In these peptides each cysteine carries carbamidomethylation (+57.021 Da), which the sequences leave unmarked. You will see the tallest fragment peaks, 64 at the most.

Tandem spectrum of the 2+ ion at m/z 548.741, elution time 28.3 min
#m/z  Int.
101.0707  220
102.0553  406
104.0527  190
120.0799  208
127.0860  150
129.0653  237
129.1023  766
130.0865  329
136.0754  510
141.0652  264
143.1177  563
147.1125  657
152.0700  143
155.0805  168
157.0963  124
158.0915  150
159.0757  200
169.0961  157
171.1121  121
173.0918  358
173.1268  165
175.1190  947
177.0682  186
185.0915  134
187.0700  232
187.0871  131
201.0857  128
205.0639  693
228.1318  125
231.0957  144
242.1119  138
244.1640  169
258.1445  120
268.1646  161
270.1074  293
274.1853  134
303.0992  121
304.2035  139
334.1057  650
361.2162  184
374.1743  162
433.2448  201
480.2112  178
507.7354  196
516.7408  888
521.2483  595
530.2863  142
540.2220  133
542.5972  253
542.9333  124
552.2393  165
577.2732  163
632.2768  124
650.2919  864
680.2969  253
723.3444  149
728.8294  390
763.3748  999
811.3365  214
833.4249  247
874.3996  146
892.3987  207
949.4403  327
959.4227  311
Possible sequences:
#1 M(+15.99)GELECSVR: 99%
Mods: oxidation on M1 | Formula: C42H73N13O17S2 | Calculated mass: 1095.4689 Da | Explained intensity: 45% | Observed mass: 1095.467 Da | Stretches of unproven order: none
Matched peaks: imm. E = 102.0553, imm. M = 104.0527, b2-CH4SO = 141.0652, y1-NH3 = 158.0915, y1 = 175.1190, a2 = 177.0682, b2 = 205.0639, b3-CH4SO = 270.1074, y2 = 274.1853, b3 = 334.1057, y3 = 361.2162, precursor-CH4SO++ = 516.7408, y4 = 521.2483, precursor-NH3++ = 540.2220, y5-H2O = 632.2768, y5 = 650.2919, y6 = 763.3748, y7-H2O = 874.3996, y8 = 949.4403

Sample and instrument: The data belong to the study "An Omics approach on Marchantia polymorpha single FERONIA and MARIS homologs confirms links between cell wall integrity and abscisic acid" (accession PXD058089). Origin (species): Marchantia polymorpha. Sample details: run type: fraction series; material: thallus with rhizoids; pooled conditions: Tak-1, Tak-2, Mpfer-1, Mpmri-1; extract: strong cation exchange fractionation; fraction: SCX fraction 5. Proteins were digested with trypsin. The mass spectrometer used was Q Exactive Plus, with HCD as the fragmentation method.